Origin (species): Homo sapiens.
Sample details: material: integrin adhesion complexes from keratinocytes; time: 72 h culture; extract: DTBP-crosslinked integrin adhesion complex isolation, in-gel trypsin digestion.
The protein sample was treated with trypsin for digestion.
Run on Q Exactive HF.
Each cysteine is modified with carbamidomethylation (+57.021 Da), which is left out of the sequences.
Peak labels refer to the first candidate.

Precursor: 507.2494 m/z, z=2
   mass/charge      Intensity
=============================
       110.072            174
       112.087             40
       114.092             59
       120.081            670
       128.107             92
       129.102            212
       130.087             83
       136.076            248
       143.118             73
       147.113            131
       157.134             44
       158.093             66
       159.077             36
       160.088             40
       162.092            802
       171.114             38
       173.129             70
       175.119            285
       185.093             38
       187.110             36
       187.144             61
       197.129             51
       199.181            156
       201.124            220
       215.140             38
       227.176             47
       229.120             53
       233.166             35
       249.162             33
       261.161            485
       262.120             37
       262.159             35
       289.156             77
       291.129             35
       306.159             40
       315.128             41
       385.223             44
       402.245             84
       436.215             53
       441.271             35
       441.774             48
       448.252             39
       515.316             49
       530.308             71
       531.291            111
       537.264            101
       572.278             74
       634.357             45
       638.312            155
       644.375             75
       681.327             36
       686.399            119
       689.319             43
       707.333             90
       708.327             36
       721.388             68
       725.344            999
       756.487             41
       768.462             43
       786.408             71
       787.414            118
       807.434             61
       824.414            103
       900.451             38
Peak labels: y1 at 175.12 | y3 at 402.25 | y4 at 531.29 | b6 at 725.34 | y1-17 at 158.09 | y3-17 at 385.22 | b6-18 at 707.33 | imm R-17 at 112.09
Peptide: [Gln->pyro-Glu]-QELEELNR
Match probability: 0.60
Neutral mass: 1012.484 Da